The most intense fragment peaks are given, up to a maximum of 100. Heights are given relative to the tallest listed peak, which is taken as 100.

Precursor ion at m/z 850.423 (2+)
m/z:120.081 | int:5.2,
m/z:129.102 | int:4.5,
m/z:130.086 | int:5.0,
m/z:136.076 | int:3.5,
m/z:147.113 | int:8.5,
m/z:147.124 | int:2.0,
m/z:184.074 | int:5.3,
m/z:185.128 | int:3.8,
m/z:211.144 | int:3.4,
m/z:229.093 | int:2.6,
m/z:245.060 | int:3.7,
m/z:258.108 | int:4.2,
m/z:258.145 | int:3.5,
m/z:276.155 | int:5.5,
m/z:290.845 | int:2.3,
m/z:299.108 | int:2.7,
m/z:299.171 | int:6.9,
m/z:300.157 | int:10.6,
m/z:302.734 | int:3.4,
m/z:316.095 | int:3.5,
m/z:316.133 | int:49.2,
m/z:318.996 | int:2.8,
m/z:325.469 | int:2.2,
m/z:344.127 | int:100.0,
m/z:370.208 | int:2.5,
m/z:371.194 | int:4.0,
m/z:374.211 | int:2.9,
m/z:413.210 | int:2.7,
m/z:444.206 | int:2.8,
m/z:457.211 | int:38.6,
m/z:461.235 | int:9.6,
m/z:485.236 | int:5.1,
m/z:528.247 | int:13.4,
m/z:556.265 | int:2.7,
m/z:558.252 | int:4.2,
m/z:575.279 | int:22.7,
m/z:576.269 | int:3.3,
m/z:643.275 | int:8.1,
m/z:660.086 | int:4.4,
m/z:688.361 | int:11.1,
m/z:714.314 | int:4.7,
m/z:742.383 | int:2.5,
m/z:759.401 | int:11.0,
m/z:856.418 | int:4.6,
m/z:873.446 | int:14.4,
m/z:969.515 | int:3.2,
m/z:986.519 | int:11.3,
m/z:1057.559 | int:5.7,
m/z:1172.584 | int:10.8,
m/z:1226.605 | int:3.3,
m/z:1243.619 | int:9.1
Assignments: 147.113 [y1], 276.155 [y2], 461.235 [y4], 575.279 [y5], 688.361 [y6], 759.401 [y7], 873.446 [y8], 986.519 [y9], 1057.559 [y10], 1172.584 [y11], 1243.619 [y12], 245.060 [b2], 344.127 [b3], 457.211 [b4], 528.247 [b5], 643.275 [b6], 714.314 [b7], 129.102 [y1-H2O], 130.086 [y1-NH3], 258.145 [y2-H2O], 444.206 [y4-NH3], 558.252 [y5-NH3], 742.383 [y7-NH3], 856.418 [y8-NH3], 969.515 [y9-NH3], 1226.605 [y12-NH3], 316.133 [a3], 185.128 [int(LA)], 229.093 [int(NN)], 258.108 [int(ADA)], 299.171 [int(ALN)], 300.157 [int(LAD)], 370.208 [int(ALNA)], 371.194 [int(LADA)]
Interpretation: M(ox)N(-nh3)VLADALNAINNAEK (75%)
Measured neutral mass: 1698.831 Da

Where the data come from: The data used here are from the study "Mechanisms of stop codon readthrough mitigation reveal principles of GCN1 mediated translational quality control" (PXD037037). Species in the dataset: Caenorhabditis elegans and Homo sapiens. The proteins underwent trypsin digestion. How were the spectra acquired? On Q Exactive HF, using HCD.